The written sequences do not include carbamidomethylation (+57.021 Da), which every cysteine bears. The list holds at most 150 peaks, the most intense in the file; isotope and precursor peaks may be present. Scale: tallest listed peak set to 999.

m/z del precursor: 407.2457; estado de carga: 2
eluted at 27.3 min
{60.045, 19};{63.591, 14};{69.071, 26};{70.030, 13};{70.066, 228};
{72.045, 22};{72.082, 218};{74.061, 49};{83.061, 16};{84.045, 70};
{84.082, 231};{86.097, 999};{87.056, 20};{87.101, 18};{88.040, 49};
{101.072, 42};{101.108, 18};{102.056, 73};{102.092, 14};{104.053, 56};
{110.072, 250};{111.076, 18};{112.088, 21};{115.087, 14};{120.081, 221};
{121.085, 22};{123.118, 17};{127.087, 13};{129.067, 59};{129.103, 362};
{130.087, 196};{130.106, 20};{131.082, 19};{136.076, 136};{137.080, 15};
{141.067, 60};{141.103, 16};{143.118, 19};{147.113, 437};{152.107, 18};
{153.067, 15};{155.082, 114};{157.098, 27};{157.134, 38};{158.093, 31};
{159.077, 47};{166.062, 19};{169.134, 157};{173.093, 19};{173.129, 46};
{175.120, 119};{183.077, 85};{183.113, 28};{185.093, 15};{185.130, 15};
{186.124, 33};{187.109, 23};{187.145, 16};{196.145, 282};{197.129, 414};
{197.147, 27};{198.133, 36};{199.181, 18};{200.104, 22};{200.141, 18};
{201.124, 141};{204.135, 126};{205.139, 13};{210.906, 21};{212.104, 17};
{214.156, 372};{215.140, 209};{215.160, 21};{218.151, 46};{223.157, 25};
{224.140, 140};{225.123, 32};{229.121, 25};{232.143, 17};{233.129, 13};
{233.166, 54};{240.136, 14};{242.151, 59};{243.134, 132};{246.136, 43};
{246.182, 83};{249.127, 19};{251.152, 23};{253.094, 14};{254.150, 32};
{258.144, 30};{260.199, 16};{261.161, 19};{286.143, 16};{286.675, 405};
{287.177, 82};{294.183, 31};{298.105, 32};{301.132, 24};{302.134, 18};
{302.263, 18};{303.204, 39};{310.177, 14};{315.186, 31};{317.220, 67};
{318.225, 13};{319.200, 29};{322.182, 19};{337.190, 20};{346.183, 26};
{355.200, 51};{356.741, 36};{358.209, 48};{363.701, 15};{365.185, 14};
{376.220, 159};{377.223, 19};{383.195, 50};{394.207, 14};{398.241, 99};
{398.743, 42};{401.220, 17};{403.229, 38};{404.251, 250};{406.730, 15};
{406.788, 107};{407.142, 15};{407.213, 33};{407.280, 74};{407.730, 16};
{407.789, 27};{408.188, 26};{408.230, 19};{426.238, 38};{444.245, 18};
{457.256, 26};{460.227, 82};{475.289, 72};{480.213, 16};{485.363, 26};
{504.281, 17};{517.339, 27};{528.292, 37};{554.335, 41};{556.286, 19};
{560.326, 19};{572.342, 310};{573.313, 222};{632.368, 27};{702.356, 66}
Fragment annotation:
- 147.113: y(1) +K
- 218.151: y(2) +A
- 319.200: y(3) +T
- 376.220: y(4) +G
- 475.289: y(5) +V
- 572.342: y(6) +P
- 286.675: y(6)^2
- 242.151: b(2) +QL
- 129.103: y(1)-H2O
- 130.087: y(1)-NH3
- 200.141: y(2)-H2O
- 201.124: y(2)-NH3
- 358.209: y(4)-H2O
- 554.335: y(6)-H2O
- 224.140: b(2)-H2O
- 225.123: b(2)-NH3
- 101.072: a(1)
- 214.156: a(2)
- 398.241: precursor-H2O^2
- 131.082: int. GT-CO
- 141.067: int. GT-H2O
- 155.082: int. TA-H2O
- 157.098: int. VG
- 159.077: int. GT
- 169.134: int. PV-CO
- 173.093: int. TA
- 197.129: int. PV
- 240.136: int. VGT-H2O
- 254.150: int. PVG
- 258.144: int. VGT
- 355.200: int. PVGT
- 426.238: int. PVGTA
- 70.066: imm. P
- 72.082: imm. V
- 74.061: imm. T
- 84.045: imm. Q-NH3
- 84.082: imm. K-NH3
- 86.097: imm. L/I
- 101.108: imm. K
- 87.101: imm. L/I isotope
- 130.106: y(1)-H2O isotope
- 198.133: int. PV isotope
- 215.160: a(2) isotope
- 287.177: y(6)^2 isotope
- 377.223: y(4) isotope
- 398.743: precursor-H2O^2 isotope
Rank 1: QLPVGTAK
Reliability: 99%
PTMs: none; Molecular formula: C36H64N10O11; Calculated monoisotopic mass: 812.4756 Da; Mass error: +1.5 ppm; Share of listed intensity explained: 57%; Bonds covered: 6 of 7; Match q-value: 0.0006; Protein match: Aryl sulfotransferase (Esi_0442_0008, D7G187); Species: Ectocarpus siliculosus

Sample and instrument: Taxon: Ectocarpus siliculosus. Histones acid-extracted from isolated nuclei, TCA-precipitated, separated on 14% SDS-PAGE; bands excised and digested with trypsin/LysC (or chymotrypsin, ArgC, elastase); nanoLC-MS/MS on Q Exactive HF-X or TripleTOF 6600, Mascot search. Sample conditions: strain: Ec32; material: histones from isolated nuclei; extract: acid-extracted histones, SDS-PAGE gel band, protease digest. Digested with trypsin. The fragmentation method was HCD, and the measurements were made on Q Exactive HF-X.